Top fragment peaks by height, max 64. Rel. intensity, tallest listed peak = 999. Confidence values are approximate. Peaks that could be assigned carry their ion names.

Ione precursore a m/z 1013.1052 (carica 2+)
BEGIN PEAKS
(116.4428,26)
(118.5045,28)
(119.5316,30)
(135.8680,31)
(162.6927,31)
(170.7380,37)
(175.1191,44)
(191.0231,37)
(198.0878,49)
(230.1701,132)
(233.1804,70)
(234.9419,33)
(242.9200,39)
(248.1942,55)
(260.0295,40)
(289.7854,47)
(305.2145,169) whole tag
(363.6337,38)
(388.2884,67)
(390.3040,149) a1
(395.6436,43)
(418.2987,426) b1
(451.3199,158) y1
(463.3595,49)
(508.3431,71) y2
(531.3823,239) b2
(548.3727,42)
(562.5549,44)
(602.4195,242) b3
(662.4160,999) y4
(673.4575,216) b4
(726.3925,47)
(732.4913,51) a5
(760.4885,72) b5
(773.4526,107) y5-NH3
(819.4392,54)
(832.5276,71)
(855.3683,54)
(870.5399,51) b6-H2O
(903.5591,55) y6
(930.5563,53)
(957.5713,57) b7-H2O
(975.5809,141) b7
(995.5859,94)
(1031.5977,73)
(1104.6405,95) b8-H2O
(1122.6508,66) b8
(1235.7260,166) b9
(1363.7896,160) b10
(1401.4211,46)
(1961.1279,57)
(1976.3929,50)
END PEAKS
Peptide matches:
- (tmtpro)-LIAASQSFLQPGGK(tmtpro) (very high)
PTMs: a TMTpro tag on the N-terminus and a TMTpro tag on K14; Calculated monoisotopic mass: 2024.1916 Da; Intensity explained: 70%; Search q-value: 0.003; Taxon: Mus musculus

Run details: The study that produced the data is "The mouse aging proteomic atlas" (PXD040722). Organism(s): Mus musculus. The enzyme used for digestion was trypsin. Which instrument? Orbitrap Fusion Lumos.